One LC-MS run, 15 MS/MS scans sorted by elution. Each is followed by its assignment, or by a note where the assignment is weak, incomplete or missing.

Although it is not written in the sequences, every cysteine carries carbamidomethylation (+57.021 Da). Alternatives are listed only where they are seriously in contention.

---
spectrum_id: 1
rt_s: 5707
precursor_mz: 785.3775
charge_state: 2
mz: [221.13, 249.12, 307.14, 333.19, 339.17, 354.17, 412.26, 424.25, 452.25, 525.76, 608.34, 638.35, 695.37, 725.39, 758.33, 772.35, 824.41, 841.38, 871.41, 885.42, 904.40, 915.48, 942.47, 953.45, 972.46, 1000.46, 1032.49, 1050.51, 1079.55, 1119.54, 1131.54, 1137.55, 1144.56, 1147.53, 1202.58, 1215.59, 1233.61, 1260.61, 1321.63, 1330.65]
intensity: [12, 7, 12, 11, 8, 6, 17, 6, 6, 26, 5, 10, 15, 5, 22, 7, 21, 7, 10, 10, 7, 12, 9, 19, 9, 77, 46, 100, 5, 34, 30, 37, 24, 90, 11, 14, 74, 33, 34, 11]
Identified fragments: y5 608.34; y6 695.37; y7 824.41; y8 953.45; y9 1050.51; y9^2 525.76; y10 1137.55; y12 1321.63; b2 249.12; y10-H2O 1119.54; a2 221.13
Best candidate: TFSPSPEESFSLNK
Assignment confidence: 99%
Modified residues: none | Precursor error: +2.9 ppm | Stretches of unproven order: T1-F2, S3-P4, F10-K14

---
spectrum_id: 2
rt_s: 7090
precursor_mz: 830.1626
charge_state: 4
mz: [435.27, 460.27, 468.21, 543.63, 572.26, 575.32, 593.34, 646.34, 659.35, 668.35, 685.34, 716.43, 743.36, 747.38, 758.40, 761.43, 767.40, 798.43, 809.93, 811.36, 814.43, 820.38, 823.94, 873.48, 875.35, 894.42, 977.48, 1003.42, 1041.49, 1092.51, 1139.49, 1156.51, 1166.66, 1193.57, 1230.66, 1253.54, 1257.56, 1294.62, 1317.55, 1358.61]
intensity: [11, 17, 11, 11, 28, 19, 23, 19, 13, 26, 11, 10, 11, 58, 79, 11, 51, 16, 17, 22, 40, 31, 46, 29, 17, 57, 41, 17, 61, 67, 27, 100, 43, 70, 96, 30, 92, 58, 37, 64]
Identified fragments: y4 468.21; y7 875.35; y8 1003.42; y11 1317.55; b4 435.27; b6 593.34; b8 761.43; b13^2 668.35; b15^2 767.40; b16^2 823.94; b17^2 873.48; y10-CH4SO 1139.49; y11-CH4SO 1253.54; b6-H2O 575.32; b13-H2O^2 659.35; b15-H2O^2 758.40
Best candidate: HAIISAPAKDETTPTLVVGVNAEQDYESSM[+15.9949]K
Assignment confidence: 90%
Modified residues: oxidation on M30 | Precursor error: +2.4 ppm | Stretches of unproven order: H1-I4, S5-A6, P7-A8, K9-T13, P14-T15, V18-V20, N21-E23, D25-E27, S28-K31
Looks chimeric with: AVETTDFM[+15.9949]TADWVR, charge 2, m/z 829.38; its peaks: y3 460.27; y5 646.34; y6 747.38; y7 894.42; y8 1041.49; y9 1156.51; y10 1257.56; y11 1358.61

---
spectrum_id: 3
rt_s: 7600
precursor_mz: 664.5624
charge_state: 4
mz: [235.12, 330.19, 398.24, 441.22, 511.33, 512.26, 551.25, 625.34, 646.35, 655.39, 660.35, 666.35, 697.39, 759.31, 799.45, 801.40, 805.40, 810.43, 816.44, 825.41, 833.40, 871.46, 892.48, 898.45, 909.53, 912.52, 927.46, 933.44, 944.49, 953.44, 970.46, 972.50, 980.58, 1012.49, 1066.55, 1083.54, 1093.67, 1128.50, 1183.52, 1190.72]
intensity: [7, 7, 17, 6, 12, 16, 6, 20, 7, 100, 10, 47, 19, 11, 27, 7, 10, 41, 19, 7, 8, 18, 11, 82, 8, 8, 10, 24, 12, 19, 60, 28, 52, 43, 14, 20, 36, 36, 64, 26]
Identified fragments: y3 441.22; y4 512.26; y5 625.34; y7 810.43; y8 970.46; y9 1083.54; y8-NH3 953.44
Best candidate: GPDSNGVHVQEYSTTLCNALAHER
Assignment confidence: 90%
Modified residues: only the fixed ones | Precursor error: +2.3 ppm | Stretches of unproven order: G1-T15, N18-A19, H22-R24
Looks chimeric with: HPIAVLADLPGPK, charge 2, m/z 664.39; its peaks: b2 235.12; y4 398.24; y5 511.33; y7 697.39; y10 980.58; y11 1093.67; y12 1190.72

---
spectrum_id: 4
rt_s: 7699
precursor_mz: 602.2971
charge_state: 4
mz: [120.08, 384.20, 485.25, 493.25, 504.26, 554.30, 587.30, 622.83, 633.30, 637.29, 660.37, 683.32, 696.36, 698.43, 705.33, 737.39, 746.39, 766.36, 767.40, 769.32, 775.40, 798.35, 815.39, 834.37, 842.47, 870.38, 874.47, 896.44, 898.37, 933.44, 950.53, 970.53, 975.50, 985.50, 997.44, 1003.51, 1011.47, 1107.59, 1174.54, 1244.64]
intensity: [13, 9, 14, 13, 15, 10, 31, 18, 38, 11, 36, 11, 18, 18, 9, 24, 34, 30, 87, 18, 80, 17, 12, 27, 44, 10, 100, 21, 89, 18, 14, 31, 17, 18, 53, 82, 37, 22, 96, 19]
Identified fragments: y5 660.37; y6 775.40; y7 874.47; y8 1003.51; y11 1244.64; y11^2 622.83; y12^2 696.36; y8-H2O 985.50; y8-H2O^2 493.25; b8-H2O 898.37; b9-H2O 997.44; immonium F 120.08
Best candidate: EAAM[+15.9949]RPDEVFAGLEVDEEVRK
Assignment confidence: 90%
Modified residues: oxidation on M4 | Precursor error: +2.5 ppm | Stretches of unproven order: E1-V9, A11-L13, E17-K21

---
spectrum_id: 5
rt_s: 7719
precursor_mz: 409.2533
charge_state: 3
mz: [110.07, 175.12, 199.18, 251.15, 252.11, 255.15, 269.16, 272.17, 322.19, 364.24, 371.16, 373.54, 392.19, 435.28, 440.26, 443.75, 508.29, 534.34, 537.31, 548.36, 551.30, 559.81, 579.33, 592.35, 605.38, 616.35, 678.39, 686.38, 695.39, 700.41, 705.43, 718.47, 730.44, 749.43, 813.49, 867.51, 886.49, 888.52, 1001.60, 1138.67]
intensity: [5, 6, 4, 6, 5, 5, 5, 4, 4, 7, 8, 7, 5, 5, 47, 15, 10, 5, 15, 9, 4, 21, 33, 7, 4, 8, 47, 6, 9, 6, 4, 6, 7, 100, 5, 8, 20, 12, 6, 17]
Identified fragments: y1 175.12; y4 508.29; y5 579.33; y6 678.39; y7 749.43; y8 886.49; y8^2 443.75; b5 548.36; b7 718.47; y3-NH3 392.19; a2 199.18; internal LH 251.15; internal LHA 322.19; internal LLH 364.24; internal LLHA 435.28; immonium H 110.07
Best candidate: ILLHAVAVFSR
Assignment confidence: 99%
Modified residues: none | Precursor error: +3.1 ppm | Stretches of unproven order: V8-S10

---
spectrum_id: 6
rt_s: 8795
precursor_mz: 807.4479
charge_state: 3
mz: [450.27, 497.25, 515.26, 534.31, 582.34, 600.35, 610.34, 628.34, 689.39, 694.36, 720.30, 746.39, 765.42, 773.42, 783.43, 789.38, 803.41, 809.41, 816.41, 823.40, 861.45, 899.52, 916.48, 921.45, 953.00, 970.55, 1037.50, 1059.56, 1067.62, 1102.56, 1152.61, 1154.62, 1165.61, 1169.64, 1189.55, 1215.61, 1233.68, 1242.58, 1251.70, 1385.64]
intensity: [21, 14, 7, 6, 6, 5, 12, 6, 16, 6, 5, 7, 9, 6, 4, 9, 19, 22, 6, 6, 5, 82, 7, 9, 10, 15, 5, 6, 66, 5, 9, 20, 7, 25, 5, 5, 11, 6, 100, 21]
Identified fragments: y6 689.39; y8 899.52; y8^2 450.27; y10 1067.62; y10^2 534.31; y12 1251.70; b8 783.43; b12 1169.64; y12-H2O 1233.68; b8-H2O 765.42; b12-NH3 1152.61
Best candidate: QKPAAVTSPFAAPSPAPLAQTIEK
Assignment confidence: 90%
Modified residues: none | Precursor error: +4.4 ppm | Stretches of unproven order: Q1-S8, P9-A12, P13-S14, P15-A16, P17-L18, A19-K24

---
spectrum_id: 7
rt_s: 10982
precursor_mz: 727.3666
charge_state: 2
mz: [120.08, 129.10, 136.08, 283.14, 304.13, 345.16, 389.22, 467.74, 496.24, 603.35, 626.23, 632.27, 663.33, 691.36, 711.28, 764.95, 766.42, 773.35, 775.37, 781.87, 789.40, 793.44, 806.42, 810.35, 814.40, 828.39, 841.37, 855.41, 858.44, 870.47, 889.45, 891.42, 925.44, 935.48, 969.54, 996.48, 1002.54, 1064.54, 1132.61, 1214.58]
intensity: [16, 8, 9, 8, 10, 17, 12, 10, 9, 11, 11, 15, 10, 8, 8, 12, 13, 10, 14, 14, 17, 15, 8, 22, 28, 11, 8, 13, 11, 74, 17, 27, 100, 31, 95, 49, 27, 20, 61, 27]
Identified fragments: y4 496.24; y7 828.39; y8 925.44; y9 996.48; b3 345.16; y1-H2O 129.10; internal PFNASD 632.27; immonium F 120.08
Best candidate: ALCLAPFNASDFK
Assignment confidence: 90%
Modified residues: only the fixed ones | Precursor error: +7.9 ppm | Stretches of unproven order: A1-C3, F7-A9, S10-K13

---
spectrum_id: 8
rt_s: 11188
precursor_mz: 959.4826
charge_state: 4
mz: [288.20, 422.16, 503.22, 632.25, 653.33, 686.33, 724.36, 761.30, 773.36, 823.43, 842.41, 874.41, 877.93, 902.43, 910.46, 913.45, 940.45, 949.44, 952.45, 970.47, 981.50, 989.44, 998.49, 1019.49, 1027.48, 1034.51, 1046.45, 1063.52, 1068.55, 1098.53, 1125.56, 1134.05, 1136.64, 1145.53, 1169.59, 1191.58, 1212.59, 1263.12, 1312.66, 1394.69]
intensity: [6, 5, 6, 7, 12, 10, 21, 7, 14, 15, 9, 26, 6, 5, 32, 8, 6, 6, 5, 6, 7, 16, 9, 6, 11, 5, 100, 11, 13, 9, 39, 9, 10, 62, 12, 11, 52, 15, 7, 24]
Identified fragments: y2 288.20; y5 653.33; y6 724.36; y7 823.43; y8 910.46; y9 981.50; y10 1068.55; y11 1125.56; y12 1212.59; y35^3 1169.59; b24^2 1191.58
Best candidate: SAVAEGALGTLEPHVNHAPNSTLDAAVSGSASVAYSDIR
Assignment confidence: 90%
Modified residues: none | Precursor error: +5.0 ppm | Stretches of unproven order: S1-A4, E5-D24, A25-V27, Y35-D37, I38-R39

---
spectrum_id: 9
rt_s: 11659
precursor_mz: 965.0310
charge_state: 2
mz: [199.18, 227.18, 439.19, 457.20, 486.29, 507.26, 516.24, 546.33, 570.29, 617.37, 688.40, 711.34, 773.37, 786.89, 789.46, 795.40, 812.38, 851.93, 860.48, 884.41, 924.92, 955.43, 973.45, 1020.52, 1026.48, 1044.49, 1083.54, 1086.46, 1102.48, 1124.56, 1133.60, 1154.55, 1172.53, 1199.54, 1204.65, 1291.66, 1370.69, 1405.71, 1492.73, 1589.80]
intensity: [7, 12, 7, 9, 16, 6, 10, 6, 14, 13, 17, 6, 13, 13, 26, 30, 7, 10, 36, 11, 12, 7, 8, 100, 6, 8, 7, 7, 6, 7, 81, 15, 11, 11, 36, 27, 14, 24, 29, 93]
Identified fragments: y5 546.33; y6 617.37; y7 688.40; y8 789.46; y9 860.48; y10 1020.52; y11 1133.60; y12 1204.65; y13 1291.66; y14 1405.71; y15 1492.73; y16 1589.80; y16^2 795.40; y17^2 851.93; b2 227.18; y16-NH3^2 786.89; a2 199.18; internal PSNSA 457.20; internal PSNSAL 570.29
Best candidate: ILLPSNSALCATAAQLASK
Assignment confidence: 99%
Modified residues: only the fixed ones | Precursor error: +3.8 ppm | Stretches of unproven order: Q15-K19

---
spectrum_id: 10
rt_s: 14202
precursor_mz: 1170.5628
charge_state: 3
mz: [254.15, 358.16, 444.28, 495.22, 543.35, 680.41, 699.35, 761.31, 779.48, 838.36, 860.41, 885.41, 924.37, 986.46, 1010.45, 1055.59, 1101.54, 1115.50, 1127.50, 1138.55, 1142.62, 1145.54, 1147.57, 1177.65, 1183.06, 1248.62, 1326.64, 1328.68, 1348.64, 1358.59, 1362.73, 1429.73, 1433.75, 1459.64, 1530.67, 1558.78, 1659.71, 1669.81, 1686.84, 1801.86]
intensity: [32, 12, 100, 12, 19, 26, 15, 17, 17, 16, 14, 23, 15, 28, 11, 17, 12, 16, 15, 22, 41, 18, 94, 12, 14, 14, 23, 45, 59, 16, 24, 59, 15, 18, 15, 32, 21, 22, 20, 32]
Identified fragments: y4 444.28; y5 543.35; y6 680.41; y7 779.48; y9 1055.59; y10 1142.62; y12 1328.68; y13 1429.73; y14 1558.78; y15 1686.84; y16 1801.86; y20^2 1101.54; y21^2 1183.06; y24^2 1348.64; b11 1145.54; y15-NH3 1669.81; b3-H2O 254.15; internal PYAY 495.22
Best candidate: GTLLGQEDPYAYVEATDQETGESFEVHVPLSK
Assignment confidence: 90%
Modified residues: none | Precursor error: +4.1 ppm | Stretches of unproven order: G1-D8, P9-A11, V13-T16, G21-E22, F24-E25, P29-K32

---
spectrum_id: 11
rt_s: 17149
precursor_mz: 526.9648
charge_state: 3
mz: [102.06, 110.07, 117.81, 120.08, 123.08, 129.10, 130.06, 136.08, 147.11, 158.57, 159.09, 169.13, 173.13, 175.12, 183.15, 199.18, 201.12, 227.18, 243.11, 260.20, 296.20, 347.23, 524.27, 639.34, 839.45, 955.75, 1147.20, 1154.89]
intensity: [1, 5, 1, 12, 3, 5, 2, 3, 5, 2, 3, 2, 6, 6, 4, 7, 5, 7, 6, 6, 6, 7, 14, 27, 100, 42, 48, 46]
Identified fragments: y1 147.11; y2 260.20; y3 347.23; y5 639.34; y7 839.45; b3 243.11; y1-H2O 129.10; internal IS-CO 173.13; internal LI-CO 199.18; internal IS 201.12; internal LI 227.18; immonium E 102.06; immonium Y 136.08
Best candidate: AGNVATLISLYESLK
Assignment confidence: 90%
Modified residues: none | Precursor error: +3.9 ppm | Stretches of unproven order: A1-N3, V4-I8, S9-L10, Y11-E12

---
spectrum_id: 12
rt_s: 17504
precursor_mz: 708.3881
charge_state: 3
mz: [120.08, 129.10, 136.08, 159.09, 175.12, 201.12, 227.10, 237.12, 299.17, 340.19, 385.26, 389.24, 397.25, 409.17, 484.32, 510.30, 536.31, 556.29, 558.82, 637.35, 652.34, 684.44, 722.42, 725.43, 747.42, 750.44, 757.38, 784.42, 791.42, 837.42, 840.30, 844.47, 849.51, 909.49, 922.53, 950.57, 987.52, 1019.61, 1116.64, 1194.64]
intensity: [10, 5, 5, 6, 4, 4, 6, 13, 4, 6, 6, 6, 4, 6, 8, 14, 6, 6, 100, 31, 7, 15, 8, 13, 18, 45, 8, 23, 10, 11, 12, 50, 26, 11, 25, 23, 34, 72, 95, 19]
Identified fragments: y3 389.24; y4 536.31; y5 637.35; y6 750.44; y7 849.51; y8 950.57; b9 987.52; y1-H2O 129.10; b7-NH3 784.42; a2 237.12; internal LPE 340.19; immonium F 120.08; immonium Y 136.08; immonium W 159.09
Best candidate: TYTKPLPEGWTVLTFLEK
Assignment confidence: 90%
Modified residues: none | Precursor error: +3.5 ppm | Stretches of unproven order: T1-G9, L16-K18

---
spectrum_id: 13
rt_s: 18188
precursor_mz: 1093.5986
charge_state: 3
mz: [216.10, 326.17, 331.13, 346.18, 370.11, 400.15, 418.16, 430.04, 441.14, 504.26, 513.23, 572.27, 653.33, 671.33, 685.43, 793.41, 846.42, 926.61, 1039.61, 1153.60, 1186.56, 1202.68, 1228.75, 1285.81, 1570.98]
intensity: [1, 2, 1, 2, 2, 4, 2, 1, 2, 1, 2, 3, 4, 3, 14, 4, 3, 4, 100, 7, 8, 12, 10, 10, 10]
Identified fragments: y7 685.43; y9 926.61; y20^2 1039.61; b2 216.10; b3 331.13; b4 418.16; b4-H2O 400.15; b5-H2O 513.23; internal PEV 326.17; internal PFT 346.18; internal PFTPE 572.27
Best candidate: NTDSLPFTPEVPPLSGLNNPYVLKPLSAVAK
Assignment confidence: 60%

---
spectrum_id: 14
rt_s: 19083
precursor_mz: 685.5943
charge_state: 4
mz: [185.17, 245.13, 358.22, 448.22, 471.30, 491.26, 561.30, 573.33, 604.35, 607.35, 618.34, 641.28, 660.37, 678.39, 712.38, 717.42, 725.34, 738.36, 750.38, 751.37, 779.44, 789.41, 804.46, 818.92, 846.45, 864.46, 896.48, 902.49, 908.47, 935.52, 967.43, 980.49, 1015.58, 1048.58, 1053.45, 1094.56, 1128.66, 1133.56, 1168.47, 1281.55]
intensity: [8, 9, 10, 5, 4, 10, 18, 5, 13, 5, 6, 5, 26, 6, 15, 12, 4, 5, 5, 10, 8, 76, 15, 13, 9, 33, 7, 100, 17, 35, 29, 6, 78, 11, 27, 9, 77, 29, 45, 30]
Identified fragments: y8 1053.45; y9 1168.47; y10 1281.55; y10^2 641.28; y16^2 967.43; a2 185.17
Best candidate: IVGPNLIVHASDELLDGMDEWCKK
Assignment confidence: 60%

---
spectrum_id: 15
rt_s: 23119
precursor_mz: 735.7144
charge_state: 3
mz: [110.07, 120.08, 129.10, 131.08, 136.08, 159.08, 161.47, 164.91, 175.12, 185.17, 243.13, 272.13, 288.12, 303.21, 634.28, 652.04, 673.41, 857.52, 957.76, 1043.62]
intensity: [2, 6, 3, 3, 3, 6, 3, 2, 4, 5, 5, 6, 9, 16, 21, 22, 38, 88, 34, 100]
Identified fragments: y1 175.12; y2 303.21; y6 673.41; y8 857.52; y10 1043.62; b2 159.08; b3 288.12; a2 131.08; internal EL 243.13; internal AEA 272.13
Best candidate: SAELEVAEAMMSVAIAALDKR
Assignment confidence: 90%
Modified residues: none | Precursor error: +1.5 ppm | Stretches of unproven order: S1-A2, L4-M11, S12-V13, A14-I15, A16-D19

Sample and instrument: The study's record names Homo sapiens and Toxoplasma gondii RH. Conditions of this sample: strain: RH AP2XII-1 mAID / AP2XI-2 mAID; material: infected human foreskin fibroblast cells; genotype: AP2XII-1 and AP2XI-2 conditional double knockdown (auxin-inducible degron); treatment: indole-3-acetic acid (AP2 depletion); time: 48 h; medium: DMEM with 10% fetal bovine serum. Proteins were proteolysed with trypsin. Instrument = Q Exactive HF.